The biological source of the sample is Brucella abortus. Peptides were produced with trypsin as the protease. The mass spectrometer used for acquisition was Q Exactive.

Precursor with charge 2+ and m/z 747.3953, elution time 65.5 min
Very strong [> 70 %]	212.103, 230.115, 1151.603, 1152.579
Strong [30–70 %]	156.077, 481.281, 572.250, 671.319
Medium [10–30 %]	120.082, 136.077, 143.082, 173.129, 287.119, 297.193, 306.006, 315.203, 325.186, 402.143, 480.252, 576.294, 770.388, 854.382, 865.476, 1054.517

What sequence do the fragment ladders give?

The precursor ion (m/z 747.3953, charge 2+) has a neutral mass of 1492.776 Da.

y ions: C-terminus first, starting mass water plus a proton (19.018):
y1 156.077: +137.059 = H
y2 287.119: +131.042 = M
y3 402.143: +115.024 = D
y5 572.250: +170.107 = tentatively A + V, or G + L/I, order unknown
y6 671.319: +99.069 = V
y7 770.388: +99.069 = V
y? 1151.603: +381.215 = a gap (residues unknown)
MH+ minus the last y ion: 342.18 = tentatively R + W, order unknown

b ladder from the N-terminus, baseline proton = 1.007:
b2 143.082: +142.075 = possibly A + A
b3 230.115: +87.033 = S

Across the two ladders, b 230.115 to the complement of y 1151.603: 113.07 = L/I

What the steps support is [gap 142.075]SL[gap 381.215]VV[gap 170.107]DMH; they leave the rest open. Each L may be isoleucine.

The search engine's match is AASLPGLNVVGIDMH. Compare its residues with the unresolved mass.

AA weighs 142.074, for the gap of 142.075.
PGLN weighs 381.201, for the gap of 381.215.
GI weighs 170.106, for the gap of 170.107.
The peptide's calculated mass is 1492.771 Da.

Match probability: 99%
Assigned peaks: 143.082 [b2], 156.077 [y1], 212.103 [b3-H2O], 230.115 [b3], 287.119 [y2], 325.186 [b4-H2O], 402.143 [y3], 481.281 [internal PGLNV], 572.250 [y5], 576.294 [y11++], 671.319 [y6], 770.388 [y7], 1151.603 [y11]